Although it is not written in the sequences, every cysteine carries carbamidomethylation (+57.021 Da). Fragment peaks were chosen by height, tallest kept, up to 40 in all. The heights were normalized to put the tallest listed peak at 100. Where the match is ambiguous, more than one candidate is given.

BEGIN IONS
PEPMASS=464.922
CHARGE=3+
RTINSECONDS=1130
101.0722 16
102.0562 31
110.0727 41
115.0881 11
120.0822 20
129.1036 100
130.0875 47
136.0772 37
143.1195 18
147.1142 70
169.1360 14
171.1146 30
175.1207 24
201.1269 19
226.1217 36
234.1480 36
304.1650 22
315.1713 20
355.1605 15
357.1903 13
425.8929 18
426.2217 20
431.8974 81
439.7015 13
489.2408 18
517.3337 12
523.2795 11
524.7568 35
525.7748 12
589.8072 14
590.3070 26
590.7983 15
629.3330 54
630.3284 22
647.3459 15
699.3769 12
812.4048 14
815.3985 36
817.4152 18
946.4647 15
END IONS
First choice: VPQEMGPHTVAVK
Certainty: 65%
Precursor neutral mass: 1391.744 Da
Interpreted peaks: {"Imm-Q": 101.0722, "Imm-E": 102.0562, "Imm-H": 110.0727, "y1-H2O": 129.1036, "y1-NH3": 130.0875, "y1": 147.1142, "a2": 169.1360, "int PQE": 355.1605, "y5": 517.3337, "y10-H2O^2+": 525.7748, "y11-H2O^2+": 589.8072, "y12^2+": 647.3459}

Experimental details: The material is from Homo sapiens. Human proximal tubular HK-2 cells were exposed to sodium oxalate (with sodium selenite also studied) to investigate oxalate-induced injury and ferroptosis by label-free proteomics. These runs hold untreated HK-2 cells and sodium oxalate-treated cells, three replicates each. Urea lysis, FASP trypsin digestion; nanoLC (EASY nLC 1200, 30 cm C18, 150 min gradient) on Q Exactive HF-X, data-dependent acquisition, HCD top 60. The sample: strain: HK-2; material: cells; treatment: sodium oxalate. The protease here was trypsin. The fragments were produced by HCD.